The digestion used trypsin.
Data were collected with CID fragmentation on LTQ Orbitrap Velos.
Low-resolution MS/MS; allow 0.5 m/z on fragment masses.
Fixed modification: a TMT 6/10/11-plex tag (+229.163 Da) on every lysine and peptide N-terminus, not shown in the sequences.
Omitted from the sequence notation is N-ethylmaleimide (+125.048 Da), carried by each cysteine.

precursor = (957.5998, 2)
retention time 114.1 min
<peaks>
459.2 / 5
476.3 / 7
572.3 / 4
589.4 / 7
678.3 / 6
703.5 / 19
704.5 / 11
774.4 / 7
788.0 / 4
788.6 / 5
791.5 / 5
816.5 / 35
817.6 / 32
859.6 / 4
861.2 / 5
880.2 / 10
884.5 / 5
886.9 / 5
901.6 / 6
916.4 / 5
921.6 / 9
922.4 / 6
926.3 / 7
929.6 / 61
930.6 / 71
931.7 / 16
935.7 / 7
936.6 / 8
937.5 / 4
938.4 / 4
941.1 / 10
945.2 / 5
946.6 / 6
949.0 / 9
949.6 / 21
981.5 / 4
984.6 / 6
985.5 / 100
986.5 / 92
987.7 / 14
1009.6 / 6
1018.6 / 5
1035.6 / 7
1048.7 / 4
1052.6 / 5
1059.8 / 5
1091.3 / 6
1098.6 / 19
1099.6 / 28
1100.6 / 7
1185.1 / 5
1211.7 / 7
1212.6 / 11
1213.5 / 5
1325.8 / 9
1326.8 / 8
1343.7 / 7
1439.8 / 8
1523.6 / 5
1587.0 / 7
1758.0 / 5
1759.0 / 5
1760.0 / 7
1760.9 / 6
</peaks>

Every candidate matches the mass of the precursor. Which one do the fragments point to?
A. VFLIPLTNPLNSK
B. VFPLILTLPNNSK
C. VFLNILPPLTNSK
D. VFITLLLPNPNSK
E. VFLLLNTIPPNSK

C.

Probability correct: 99%
Identified fragments:
476.3  b2
589.4  b3
678.3  y4
703.5  b4
704.5  b4 M+1
774.4  y5-NH3
788.6  a5
791.5  y5
816.5  b5
901.6  a6
929.6  b6
985.5  y7
1009.6  b7-NH3
1098.6  y8
1211.7  y9
1325.8  y10
1326.8  y10 M+1